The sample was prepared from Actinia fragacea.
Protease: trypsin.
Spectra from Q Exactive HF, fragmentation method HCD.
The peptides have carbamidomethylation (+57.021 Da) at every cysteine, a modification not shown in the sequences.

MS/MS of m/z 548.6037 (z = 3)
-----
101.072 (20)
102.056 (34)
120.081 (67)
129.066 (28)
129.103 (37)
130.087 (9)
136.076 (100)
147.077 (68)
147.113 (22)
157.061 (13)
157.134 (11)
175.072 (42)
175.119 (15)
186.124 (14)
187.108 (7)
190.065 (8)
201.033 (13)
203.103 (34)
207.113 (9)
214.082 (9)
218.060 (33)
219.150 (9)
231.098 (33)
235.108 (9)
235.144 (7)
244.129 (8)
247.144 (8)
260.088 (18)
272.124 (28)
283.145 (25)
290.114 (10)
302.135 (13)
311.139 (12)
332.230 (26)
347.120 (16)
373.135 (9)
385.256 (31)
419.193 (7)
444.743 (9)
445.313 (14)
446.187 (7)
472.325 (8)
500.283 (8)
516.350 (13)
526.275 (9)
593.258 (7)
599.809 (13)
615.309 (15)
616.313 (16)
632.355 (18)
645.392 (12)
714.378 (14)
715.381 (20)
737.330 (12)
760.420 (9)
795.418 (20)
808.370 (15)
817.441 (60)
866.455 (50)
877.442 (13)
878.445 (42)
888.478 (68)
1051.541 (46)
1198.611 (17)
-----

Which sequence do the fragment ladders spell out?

With m/z 548.6037 and charge 3+, the precursor has a neutral mass of 1642.789 Da.

The y ions, taken from the C-terminus, build up from water plus a proton (19.018):
y1 147.113: +128.095 = K
y3 332.230: +185.117 = a gap (could be G + K, in either order)
y4 445.313: +113.083 = L/I
y5 516.350: +71.037 = A
y6 645.392: +129.042 = E
y7 760.420: +115.028 = D
y8 817.441: +57.021 = G
y9 888.478: +71.037 = A
y10 1051.541: +163.063 = Y
y11 1198.611: +147.070 = F
From the last y ion to the whole peptide (MH+): 445.19 = a gap of unknown composition

b ladder, starting at 1.007 for a proton, read from the N-terminus:
b2 175.072: +174.065 = a mass that would fit S + S
b4 347.120: +172.048 = a gap (could be D + G, in either order)
b5 446.187: +99.067 = V
b6 593.258: +147.071 = F

What the steps support is <174.065><172.048>VFYAGDEAL<185.117>K; they leave the rest open. Leu and Ile weigh the same, so both are written L.

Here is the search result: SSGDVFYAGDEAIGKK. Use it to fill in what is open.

SS weighs 174.064, for the gap of 174.065.
GD weighs 172.048, for the gap of 172.048.
GK weighs 185.116, for the gap of 185.117.
Calculated mass 1642.784 Da; observed 1642.789 Da.

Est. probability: 99%
Fragment assignments: {"int. AG-CO": 101.072, "imm(E)": 102.056, "imm(F)": 120.081, "int. AG": 129.066, "y1-H2O": 129.103, "y1-NH3": 130.087, "imm(Y)": 136.076, "a2": 147.077, "y1": 147.113, "b2-H2O": 157.061, "b2": 175.072, "int. GK": 186.124, "int. YA-CO": 207.113, "b3-H2O": 214.082, "int. VF-CO": 219.150, "int. YA": 235.108, "int. VF": 247.144, "int. SGD": 260.088, "int. GDV": 272.124, "int. FY-CO": 283.145, "int. FY": 311.139, "y3": 332.230, "b4": 347.120, "int. AGDE": 373.135, "int. GDVF": 419.193, "y9^2": 444.743, "y4": 445.313, "b5": 446.187, "y5": 516.350, "y10^2": 526.275, "b6": 593.258, "y11^2": 599.809, "y6": 645.392, "y7": 760.420, "y8": 817.441, "y9": 888.478, "y10": 1051.541, "y11": 1198.611}